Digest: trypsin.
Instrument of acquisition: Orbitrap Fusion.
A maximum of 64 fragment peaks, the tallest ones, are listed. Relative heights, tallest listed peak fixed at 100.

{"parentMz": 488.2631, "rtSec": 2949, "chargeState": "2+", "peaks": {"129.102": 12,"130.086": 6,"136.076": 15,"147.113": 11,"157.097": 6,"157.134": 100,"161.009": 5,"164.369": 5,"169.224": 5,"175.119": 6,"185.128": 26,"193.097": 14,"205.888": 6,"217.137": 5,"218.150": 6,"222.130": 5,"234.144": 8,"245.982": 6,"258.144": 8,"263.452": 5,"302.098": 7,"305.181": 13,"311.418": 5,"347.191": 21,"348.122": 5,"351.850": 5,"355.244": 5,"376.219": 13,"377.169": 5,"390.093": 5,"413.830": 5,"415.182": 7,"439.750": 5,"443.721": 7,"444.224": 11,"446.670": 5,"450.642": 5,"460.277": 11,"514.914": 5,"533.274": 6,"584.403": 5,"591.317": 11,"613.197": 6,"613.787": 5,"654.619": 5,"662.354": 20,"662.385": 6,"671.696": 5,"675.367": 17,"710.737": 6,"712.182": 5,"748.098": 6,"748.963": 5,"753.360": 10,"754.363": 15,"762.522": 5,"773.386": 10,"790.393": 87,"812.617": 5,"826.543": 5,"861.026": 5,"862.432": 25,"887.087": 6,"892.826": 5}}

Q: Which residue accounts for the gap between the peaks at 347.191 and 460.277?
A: The distance between the peaks is 113.086, which fits the residue mass of leucine or isoleucine (L/I), 113.084.

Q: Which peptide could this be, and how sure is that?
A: LAEAMIAEK (prob. 99%)

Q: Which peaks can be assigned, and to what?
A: y1-H2O (129.102), y1-NH3 (130.086), y1 (147.113), a2 (157.134), b2 (185.128), y4-NH3++ (222.130), y2-H2O (258.144), y3 (347.191), y4 (460.277), y5 (591.317), y6 (662.354), y7-H2O (773.386), y8 (862.432)

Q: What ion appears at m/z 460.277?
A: Peak at m/z 460.277, assigned y4: the last 4 residues (IAEK), charge 1+.

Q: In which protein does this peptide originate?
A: K Homology domain-containing protein (CHLRE_16g672750v5, A8J3F8), residues 312 to 320.

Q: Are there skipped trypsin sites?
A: Count: 0.

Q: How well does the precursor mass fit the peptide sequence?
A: Compared with the calculated m/z (488.2626), the error amounts to +1.0 ppm.